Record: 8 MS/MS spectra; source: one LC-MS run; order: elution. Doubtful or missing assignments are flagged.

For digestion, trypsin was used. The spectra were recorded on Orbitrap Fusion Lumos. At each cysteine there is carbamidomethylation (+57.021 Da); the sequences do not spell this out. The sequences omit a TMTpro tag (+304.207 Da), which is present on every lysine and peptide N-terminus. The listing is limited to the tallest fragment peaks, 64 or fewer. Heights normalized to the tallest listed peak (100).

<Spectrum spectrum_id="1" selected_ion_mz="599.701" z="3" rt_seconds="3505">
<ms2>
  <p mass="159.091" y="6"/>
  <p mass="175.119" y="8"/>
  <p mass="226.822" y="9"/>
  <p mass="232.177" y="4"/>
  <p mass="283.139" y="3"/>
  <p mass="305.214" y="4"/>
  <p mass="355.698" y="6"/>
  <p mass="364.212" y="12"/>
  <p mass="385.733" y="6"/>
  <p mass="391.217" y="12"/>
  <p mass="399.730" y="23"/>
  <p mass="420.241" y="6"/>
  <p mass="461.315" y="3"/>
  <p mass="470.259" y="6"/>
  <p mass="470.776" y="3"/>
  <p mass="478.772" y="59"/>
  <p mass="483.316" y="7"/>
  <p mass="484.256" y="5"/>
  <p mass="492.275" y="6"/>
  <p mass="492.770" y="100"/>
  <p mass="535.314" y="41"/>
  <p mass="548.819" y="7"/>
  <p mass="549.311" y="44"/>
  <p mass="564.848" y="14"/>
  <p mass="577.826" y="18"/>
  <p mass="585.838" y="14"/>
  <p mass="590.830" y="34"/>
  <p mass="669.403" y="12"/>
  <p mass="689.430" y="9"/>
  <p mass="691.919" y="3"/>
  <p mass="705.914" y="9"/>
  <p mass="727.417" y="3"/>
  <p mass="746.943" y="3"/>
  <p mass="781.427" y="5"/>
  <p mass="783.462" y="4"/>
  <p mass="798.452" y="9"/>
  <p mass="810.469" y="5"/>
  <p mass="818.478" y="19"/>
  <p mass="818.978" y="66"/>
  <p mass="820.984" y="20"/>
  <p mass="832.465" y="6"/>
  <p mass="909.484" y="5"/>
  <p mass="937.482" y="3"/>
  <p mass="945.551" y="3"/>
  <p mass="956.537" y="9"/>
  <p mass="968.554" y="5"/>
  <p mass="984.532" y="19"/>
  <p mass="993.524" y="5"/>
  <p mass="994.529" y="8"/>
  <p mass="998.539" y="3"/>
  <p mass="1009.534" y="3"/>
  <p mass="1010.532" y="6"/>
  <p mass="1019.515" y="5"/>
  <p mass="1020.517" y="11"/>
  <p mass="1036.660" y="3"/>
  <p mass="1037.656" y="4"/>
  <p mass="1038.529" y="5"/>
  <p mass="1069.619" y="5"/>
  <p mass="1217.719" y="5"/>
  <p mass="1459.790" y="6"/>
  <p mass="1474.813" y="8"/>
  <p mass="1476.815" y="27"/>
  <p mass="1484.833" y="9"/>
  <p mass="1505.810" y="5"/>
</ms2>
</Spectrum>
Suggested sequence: DKIYPGQVLR (0.85); or anything else (0.15)
Modified residues: only the fixed ones
Explained intensity: 10%
Cleavage: one end was not made by the enzyme
Peak labels:
  175.119 y1
  305.214 tag ion
  420.241 b1
  483.316 b3++
  564.848 b4++
  669.403 y6
  689.430 y9++
  705.914 b7++
  832.465 y7
  945.551 y8

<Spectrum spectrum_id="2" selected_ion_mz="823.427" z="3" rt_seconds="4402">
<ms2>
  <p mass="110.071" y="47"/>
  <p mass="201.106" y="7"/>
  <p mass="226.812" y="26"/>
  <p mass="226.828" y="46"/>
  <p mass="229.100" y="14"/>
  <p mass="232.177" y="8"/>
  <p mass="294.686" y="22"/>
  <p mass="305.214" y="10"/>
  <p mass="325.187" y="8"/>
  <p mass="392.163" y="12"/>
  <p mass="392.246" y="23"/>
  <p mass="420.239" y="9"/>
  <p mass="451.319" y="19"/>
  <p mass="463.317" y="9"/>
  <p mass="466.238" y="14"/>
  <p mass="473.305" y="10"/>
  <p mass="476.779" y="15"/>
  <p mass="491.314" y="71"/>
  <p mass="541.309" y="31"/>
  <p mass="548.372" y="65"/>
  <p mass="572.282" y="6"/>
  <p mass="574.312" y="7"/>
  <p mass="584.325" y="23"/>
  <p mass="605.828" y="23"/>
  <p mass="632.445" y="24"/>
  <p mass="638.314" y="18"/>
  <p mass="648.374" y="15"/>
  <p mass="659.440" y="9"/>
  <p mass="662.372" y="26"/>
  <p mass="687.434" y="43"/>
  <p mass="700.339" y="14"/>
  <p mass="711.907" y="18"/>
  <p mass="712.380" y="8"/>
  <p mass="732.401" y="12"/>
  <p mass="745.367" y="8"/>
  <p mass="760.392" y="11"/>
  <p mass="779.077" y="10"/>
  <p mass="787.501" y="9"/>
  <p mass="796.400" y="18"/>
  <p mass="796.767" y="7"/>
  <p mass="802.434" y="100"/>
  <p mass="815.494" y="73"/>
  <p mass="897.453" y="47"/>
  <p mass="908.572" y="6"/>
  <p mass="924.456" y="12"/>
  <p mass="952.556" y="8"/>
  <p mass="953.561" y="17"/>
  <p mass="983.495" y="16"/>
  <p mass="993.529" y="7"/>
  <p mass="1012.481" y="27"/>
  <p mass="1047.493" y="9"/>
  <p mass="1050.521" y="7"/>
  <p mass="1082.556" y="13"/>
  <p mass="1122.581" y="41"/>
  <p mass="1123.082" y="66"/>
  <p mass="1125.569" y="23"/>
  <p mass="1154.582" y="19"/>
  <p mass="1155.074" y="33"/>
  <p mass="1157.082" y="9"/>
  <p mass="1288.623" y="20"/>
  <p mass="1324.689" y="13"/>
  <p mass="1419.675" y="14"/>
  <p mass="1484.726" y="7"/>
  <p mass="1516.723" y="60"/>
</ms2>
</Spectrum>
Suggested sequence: SVPVQHPMYIDGQFVTW[Trp->Kynurenin]R (0.85); or anything else (0.15)
Modified residues: oxidation to kynurenine on W17
Explained intensity: 39%
Peak labels:
  110.071 H immonium
  305.214 tag ion
  325.187 internal PVQ
  392.163 internal PMY
  392.246 b1
  463.317 a2
  466.238 y3
  473.305 b2-H2O
  476.779 b6++
  491.314 b2
  659.440 a4
  687.434 b4
  712.380 y5
  787.501 a5
  815.494 b5
  897.453 y7
  952.556 b6
  1012.481 y8
  1125.569 y9
  1288.623 y10
  1419.675 y11
  1516.723 y12

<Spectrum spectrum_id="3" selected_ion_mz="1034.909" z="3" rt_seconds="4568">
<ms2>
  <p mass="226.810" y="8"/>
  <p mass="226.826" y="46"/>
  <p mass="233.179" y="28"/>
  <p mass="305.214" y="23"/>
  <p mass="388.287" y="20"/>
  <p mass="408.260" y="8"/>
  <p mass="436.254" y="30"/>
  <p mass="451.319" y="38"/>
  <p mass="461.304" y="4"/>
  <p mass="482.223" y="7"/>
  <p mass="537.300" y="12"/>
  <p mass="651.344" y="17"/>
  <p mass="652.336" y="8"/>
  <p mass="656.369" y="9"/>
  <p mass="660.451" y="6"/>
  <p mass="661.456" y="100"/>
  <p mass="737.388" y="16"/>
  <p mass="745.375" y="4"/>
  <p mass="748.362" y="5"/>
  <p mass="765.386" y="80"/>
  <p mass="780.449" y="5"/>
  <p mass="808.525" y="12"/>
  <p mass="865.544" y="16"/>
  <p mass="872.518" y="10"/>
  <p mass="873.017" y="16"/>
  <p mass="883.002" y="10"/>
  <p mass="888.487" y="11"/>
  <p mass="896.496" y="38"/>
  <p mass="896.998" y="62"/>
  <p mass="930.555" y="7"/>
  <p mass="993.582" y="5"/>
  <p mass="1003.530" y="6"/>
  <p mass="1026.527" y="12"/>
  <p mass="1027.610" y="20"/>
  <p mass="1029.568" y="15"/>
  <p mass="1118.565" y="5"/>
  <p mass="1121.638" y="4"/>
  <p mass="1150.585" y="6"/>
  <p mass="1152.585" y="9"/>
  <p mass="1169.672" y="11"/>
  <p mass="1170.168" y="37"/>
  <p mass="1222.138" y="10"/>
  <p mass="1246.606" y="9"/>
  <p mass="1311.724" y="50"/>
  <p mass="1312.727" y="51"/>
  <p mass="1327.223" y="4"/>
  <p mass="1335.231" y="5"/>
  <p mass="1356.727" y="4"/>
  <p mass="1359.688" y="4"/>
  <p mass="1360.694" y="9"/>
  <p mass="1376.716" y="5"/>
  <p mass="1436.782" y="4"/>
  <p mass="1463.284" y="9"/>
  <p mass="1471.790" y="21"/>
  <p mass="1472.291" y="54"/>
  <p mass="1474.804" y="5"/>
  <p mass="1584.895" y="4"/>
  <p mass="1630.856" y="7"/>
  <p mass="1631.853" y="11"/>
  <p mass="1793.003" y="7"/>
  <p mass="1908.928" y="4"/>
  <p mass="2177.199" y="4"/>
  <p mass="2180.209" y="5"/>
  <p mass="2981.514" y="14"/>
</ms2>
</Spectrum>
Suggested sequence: MTNNPPSAQ[Deamidated]IKPGEYGFPLK (0.98)
Modified residues: deamidation on Q9
Explained intensity: 58%
Peak labels:
  305.214 tag ion
  408.260 a1
  436.254 b1
  451.319 y1
  482.223 internal PPSAQ[Deamidated]
  537.300 b2
  651.344 b3
  656.369 y9++
  661.456 y3
  737.388 a4
  748.362 b4-NH3
  765.386 b4
  808.525 y4
  865.544 y5
  872.518 y10++
  873.017 y10++ 13C
  896.496 b11++
  896.998 b11++ 13C
  930.555 internal PSAQ[Deamidated]IK
  993.582 y12++
  1169.672 y16++
  1246.606 b9
  1311.724 y9
  1312.727 y9 13C
  1359.688 b10

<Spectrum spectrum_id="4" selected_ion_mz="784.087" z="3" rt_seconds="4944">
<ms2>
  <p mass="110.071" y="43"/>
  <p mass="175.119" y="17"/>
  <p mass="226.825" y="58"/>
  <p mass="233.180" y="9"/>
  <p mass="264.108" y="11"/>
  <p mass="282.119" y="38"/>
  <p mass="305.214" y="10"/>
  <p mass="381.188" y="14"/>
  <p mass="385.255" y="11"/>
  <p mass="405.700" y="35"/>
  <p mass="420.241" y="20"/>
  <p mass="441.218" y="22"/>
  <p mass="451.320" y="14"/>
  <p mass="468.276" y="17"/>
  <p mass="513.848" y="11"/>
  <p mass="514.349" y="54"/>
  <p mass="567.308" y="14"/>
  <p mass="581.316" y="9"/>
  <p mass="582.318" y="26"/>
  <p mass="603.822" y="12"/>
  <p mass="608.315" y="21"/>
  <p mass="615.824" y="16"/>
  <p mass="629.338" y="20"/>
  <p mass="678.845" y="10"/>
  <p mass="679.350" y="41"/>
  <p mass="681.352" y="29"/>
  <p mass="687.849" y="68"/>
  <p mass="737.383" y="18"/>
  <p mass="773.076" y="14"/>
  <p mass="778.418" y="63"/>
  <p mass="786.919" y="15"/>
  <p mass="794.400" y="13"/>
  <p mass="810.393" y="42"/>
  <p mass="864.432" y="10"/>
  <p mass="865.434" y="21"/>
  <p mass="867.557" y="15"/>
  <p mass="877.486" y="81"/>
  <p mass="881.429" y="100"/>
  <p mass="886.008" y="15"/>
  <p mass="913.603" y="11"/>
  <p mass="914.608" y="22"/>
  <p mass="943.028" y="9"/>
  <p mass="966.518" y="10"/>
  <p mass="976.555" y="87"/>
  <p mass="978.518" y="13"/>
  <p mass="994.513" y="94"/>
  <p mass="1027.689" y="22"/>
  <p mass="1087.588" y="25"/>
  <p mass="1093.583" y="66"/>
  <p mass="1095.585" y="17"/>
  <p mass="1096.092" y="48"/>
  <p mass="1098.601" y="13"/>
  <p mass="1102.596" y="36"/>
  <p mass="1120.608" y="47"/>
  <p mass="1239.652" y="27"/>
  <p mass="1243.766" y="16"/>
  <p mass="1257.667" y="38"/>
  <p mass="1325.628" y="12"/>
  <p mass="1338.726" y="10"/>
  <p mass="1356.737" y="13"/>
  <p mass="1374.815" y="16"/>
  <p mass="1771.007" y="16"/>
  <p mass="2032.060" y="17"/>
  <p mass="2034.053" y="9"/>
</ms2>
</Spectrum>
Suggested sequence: unidentified

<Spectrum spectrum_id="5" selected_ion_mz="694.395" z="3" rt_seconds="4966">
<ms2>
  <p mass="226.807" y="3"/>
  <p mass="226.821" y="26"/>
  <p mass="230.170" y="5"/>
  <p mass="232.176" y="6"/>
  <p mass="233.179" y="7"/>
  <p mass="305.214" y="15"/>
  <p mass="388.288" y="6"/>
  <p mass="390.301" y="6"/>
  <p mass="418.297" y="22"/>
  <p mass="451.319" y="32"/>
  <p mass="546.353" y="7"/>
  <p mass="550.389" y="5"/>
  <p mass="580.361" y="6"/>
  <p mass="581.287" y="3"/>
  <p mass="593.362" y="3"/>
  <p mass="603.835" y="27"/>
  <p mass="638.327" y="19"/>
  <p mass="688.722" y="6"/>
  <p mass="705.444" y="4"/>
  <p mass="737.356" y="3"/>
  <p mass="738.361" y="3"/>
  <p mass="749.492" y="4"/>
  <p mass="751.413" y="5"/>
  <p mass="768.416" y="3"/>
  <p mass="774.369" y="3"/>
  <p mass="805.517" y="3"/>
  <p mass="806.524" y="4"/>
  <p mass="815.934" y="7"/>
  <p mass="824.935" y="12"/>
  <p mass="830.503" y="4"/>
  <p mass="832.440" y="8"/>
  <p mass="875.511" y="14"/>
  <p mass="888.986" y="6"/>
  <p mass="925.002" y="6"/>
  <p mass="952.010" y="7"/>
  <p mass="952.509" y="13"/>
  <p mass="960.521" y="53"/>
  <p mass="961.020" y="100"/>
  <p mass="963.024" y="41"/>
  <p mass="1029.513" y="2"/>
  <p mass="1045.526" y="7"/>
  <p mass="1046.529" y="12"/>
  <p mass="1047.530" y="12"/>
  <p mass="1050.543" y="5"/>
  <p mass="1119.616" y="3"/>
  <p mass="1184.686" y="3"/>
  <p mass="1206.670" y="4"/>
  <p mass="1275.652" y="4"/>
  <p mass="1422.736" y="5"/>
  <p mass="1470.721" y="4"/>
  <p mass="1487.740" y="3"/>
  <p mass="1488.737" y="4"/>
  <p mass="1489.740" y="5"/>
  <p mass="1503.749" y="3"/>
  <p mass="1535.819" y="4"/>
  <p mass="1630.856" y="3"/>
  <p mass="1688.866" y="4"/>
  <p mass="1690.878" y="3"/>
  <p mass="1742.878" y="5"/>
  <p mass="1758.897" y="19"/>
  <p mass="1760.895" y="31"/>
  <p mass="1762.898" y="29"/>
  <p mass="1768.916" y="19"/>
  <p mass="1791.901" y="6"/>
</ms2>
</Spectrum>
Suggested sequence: no confident match

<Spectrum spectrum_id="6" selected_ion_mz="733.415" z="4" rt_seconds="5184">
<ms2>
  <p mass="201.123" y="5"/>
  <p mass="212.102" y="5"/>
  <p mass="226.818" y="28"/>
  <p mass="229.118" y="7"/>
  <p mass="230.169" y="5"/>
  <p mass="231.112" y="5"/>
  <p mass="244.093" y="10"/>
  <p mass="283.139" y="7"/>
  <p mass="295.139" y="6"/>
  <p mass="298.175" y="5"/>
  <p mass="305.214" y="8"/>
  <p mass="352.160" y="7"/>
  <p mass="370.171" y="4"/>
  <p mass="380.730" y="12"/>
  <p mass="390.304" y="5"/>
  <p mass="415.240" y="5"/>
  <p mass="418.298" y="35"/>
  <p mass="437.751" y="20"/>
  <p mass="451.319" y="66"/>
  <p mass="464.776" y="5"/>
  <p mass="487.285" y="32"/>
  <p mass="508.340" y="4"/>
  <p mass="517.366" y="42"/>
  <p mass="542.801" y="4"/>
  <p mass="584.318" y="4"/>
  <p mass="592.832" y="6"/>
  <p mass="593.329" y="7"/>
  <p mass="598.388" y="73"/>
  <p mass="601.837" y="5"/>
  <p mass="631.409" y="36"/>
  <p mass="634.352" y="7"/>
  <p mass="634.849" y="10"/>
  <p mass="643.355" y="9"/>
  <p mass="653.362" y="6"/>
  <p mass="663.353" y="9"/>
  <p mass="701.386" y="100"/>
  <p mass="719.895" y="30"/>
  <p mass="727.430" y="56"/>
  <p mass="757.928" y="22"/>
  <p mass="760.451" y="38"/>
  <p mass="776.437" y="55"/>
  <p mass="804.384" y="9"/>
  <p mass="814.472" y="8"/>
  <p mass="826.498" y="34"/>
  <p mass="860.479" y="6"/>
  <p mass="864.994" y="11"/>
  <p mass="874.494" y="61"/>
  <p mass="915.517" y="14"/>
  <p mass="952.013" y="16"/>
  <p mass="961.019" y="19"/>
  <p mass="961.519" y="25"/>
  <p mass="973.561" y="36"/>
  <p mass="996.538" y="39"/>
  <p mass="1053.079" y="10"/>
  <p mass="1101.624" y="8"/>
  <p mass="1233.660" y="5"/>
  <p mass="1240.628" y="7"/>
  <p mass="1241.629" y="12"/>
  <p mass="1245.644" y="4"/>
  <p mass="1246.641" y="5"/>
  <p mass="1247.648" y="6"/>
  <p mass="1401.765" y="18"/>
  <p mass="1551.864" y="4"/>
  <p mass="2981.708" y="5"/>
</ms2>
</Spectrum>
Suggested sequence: no peptide assigned

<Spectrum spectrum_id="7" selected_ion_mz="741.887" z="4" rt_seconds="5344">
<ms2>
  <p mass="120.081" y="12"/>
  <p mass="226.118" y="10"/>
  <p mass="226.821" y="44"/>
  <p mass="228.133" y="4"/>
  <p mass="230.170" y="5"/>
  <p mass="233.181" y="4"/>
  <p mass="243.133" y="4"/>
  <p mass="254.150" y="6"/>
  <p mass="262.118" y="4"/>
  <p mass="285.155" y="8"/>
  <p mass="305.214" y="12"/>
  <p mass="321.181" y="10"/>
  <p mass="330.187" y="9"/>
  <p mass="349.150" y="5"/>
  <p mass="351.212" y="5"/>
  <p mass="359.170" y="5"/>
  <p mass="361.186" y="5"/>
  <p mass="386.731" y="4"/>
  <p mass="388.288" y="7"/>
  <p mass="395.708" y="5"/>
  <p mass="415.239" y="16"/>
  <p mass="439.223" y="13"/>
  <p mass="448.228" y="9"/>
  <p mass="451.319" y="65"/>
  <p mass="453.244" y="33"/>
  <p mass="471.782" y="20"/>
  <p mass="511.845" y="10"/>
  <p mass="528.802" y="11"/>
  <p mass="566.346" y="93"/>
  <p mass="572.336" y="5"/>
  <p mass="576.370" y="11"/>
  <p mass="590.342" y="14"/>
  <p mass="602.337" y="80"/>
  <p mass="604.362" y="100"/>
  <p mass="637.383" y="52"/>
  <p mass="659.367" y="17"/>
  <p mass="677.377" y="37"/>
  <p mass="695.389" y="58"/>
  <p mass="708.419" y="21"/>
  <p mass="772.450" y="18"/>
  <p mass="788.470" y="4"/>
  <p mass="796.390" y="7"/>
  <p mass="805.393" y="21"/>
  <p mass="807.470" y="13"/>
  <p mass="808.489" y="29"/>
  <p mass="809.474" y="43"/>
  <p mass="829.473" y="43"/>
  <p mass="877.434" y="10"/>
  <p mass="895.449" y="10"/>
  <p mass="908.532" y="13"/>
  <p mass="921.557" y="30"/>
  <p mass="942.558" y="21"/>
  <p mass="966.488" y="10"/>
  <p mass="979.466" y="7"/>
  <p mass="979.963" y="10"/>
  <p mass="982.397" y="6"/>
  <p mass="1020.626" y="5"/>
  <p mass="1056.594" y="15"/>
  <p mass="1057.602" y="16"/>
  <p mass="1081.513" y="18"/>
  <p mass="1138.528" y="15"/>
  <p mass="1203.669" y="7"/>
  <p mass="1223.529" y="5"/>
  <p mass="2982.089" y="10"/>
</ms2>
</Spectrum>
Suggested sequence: PSTSMSADGPFNLYNAVVTAADK (0.99)
Modified residues: only the fixed ones
Explained intensity: 38%
Peak labels:
  120.081 F immonium
  285.155 internal NAV
  305.214 tag ion
  349.150 internal YNA
  359.170 internal PFN
  451.319 y1
  566.346 y2
  572.336 b3-H2O
  590.342 b3
  637.383 y3
  659.367 b4-H2O
  677.377 b4
  708.419 y4
  809.474 y5
  877.434 b6-H2O
  895.449 b6
  908.532 y6
  966.488 b7
  1081.513 b8
  1138.528 b9

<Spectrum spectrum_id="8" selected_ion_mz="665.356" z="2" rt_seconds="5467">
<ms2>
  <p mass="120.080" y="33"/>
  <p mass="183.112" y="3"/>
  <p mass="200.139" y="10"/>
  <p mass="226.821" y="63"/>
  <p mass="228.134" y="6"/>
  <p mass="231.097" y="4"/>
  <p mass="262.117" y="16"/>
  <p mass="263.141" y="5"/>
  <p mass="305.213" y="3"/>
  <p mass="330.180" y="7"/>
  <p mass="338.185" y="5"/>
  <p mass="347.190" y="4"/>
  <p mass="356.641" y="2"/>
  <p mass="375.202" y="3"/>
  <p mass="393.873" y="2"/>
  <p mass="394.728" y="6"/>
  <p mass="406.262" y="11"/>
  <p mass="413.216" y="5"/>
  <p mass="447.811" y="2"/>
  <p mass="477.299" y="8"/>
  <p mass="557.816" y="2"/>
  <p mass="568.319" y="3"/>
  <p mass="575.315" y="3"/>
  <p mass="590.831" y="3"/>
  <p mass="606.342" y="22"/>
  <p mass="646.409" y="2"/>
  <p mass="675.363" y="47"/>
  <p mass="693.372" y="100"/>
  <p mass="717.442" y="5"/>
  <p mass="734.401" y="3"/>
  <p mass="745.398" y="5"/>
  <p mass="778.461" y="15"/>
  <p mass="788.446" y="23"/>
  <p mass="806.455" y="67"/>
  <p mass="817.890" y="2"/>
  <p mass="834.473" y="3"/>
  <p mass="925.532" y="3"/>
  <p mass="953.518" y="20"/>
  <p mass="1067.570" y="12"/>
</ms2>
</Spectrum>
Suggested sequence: TAESIFNLM (0.99)
Modified residues: only the fixed ones
Explained intensity: 75%
Taxon: Bdellovibrio bacteriovorus
Cleavage: one end was not made by the enzyme
Peak labels:
  120.080 F immonium
  200.139 internal NL-CO
  228.134 internal NL
  262.117 internal FN
  263.141 y2
  305.213 tag ion
  375.202 internal IFN
  406.262 b1
  477.299 b2
  606.342 b3
  675.363 b4-H2O
  693.372 b4
  778.461 a5
  788.446 b5-H2O
  806.455 b5
  925.532 a6
  953.518 b6
  1067.570 b7